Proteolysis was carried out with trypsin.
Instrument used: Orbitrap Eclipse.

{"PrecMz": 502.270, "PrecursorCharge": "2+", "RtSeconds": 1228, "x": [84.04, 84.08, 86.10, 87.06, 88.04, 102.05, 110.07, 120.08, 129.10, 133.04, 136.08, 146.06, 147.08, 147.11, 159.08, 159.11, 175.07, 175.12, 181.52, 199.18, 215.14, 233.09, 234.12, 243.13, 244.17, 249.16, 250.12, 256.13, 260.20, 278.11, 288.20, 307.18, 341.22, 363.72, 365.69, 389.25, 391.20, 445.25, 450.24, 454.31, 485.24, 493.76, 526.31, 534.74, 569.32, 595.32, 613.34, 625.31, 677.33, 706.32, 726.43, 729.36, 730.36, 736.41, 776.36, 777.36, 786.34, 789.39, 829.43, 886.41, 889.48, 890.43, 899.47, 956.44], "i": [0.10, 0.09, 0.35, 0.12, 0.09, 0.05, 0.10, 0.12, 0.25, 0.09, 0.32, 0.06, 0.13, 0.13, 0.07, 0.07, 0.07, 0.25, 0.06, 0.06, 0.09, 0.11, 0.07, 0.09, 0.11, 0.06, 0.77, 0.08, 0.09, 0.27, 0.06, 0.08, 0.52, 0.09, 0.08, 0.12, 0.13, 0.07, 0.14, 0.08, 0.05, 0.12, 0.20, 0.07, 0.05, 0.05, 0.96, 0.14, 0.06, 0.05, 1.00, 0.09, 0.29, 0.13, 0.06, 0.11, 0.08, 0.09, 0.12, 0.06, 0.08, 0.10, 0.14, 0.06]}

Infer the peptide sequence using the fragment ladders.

Given a precursor m/z of 502.270 and a charge of 2+, the neutral mass equals 1002.525 Da.

Start at 19.018 (water plus a proton) and follow the y series from the C-terminus:
y1 175.12: +156.10 = R
y2 288.20: +113.08 = L/I
y3 389.25: +101.05 = T
y4 526.31: +137.06 = H
y5 613.34: +87.03 = S
y6 726.43: +113.09 = L/I
Intact peptide (MH+) less the final y ion: 277.10 = a mass that would fit N + Y

Here is the b series, read from the N-terminus and starting from a proton (1.007):
b2 278.11: +277.10 = a mass that would fit N + Y
b3 391.20: +113.09 = L/I

These singly charged ions give only part of the sequence: <gap 277.10>LSHTLR. L is written for L/I.

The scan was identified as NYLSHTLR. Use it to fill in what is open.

277.10: NY, 277.106 by calculation
The whole peptide comes to 1002.525 Da, against 1002.525 measured.

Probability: 0.99
Assigned peaks: [(86.10, "immonium L/I"), (87.06, "a(1)"), (110.07, "immonium H"), (136.08, "immonium Y"), (175.12, "y(1)"), (215.14, "internal-TL"), (250.12, "a(2)"), (278.11, "b(2)"), (288.20, "y(2)"), (307.18, "y(5) 2+"), (363.72, "y(6) 2+"), (389.25, "y(3)"), (391.20, "b(3)"), (445.25, "y(7) 2+"), (493.76, "precursor-NH3 2+"), (526.31, "y(4)"), (613.34, "y(5)"), (726.43, "y(6)")]